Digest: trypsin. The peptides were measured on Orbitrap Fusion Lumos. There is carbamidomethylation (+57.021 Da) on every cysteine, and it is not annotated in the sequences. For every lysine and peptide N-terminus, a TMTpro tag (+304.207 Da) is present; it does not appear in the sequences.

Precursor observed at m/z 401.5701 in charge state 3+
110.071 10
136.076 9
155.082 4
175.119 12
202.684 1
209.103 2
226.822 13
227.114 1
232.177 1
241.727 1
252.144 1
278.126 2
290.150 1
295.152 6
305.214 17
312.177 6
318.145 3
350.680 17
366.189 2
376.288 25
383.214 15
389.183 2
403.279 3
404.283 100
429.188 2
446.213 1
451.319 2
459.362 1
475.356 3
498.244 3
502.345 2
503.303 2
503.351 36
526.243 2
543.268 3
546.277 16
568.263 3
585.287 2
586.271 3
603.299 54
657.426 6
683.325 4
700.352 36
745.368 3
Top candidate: VVPGYAHR (prob. 99%)
Mods: only the fixed ones | Formula: C49[13C]7H88N14[15N]2O13 | Calculated mass: 1201.6892 Da
Identified fragments: 110.071 (imm H); 136.076 (imm Y); 155.082 (int PG); 175.119 (y1); 209.103 (int AH); 295.152 (y2-NH3); 305.214 (tag ion); 312.177 (y2); 318.145 (int PGY); 350.680 (y6(2+)); 366.189 (y3-NH3); 376.288 (a1); 383.214 (y3); 389.183 (int PGYA); 404.283 (b1); 429.188 (int GYAH); 475.356 (a2); 503.351 (b2); 526.243 (int PGYAH); 546.277 (y4); 586.271 (y5-NH3); 603.299 (y5); 657.426 (b4); 683.325 (y6-NH3); 700.352 (y6)